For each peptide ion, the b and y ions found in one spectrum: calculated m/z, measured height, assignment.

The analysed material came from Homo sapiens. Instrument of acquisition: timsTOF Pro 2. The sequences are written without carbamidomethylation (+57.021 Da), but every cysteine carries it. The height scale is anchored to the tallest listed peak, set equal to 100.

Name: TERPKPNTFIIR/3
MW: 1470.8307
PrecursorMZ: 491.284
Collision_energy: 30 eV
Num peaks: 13
288.203 23 y2
387.199 47 b3
401.287 100 y3
412.225 19 b7(2+)
484.251 21 b4
536.283 12 b9(2+)
548.355 58 y4
612.346 8 b5
649.403 68 y5
685.899 38 y11(2+)
763.446 37 y6
823.442 31 b7
860.499 45 y7

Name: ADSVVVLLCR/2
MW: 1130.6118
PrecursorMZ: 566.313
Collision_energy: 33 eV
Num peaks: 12
274.103 25 b3
335.150 33 y2
373.172 16 b4
448.234 29 y3
472.240 15 b5
561.318 44 y4
571.309 19 b6
660.386 100 y5
759.455 37 y6
858.523 18 y7
945.555 19 y8
1060.582 4 y9

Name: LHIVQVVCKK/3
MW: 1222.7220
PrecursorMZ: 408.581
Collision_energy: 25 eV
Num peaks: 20
251.150 67 b2
267.657 10 y4(2+)
275.208 31 y2
317.191 22 y5(2+)
364.234 90 b3
381.221 17 y6(2+)
430.755 10 y7(2+)
435.238 46 y3
463.303 34 b4
475.268 8 b8(2+)
487.297 10 y8(2+)
534.307 100 y4
555.826 15 y9(2+)
591.361 78 b5
633.375 37 y5
690.430 15 b6
761.434 23 y6
789.498 27 b7
860.502 33 y7
973.586 10 y8

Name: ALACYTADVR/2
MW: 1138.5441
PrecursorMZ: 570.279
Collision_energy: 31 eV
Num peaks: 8
274.187 42 y2
389.214 25 y3
416.196 24 b4
460.251 69 y4
561.299 100 y5
724.362 100 y6
884.393 24 y7
955.430 91 y8

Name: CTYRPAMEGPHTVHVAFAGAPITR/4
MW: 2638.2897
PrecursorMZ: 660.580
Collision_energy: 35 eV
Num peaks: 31
243.655 10 y4(2+)
276.167 12 y2
389.251 29 y3
440.694 14 b7(2+)
486.303 46 y4
505.215 4 b8(2+)
533.726 17 b9(2+)
557.341 18 y5
581.250 17 b4
582.252 20 b10(2+)
614.362 100 y6
650.782 21 b11(2+)
678.303 14 b5
685.399 16 y7
701.306 15 b12(2+)
749.340 10 b6
750.840 36 b13(2+)
815.944 12 y16(2+)
819.369 27 b14(2+)
832.468 18 y8
868.903 18 b15(2+)
880.380 3 b7
903.505 11 y9
904.422 11 b16(2+)
1002.573 9 y10
1009.423 13 b8
1013.475 3 b18(2+)
1066.444 16 b9
1077.504 12 b20(2+)
1139.632 24 y11
1500.672 10 b13

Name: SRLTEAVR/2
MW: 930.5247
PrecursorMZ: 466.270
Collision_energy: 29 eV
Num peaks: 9
274.187 21 y2
345.224 49 y3
458.272 78 b4
474.267 100 y4
575.315 64 y5
587.315 38 b5
658.352 48 b6
688.399 49 y6
757.420 31 b7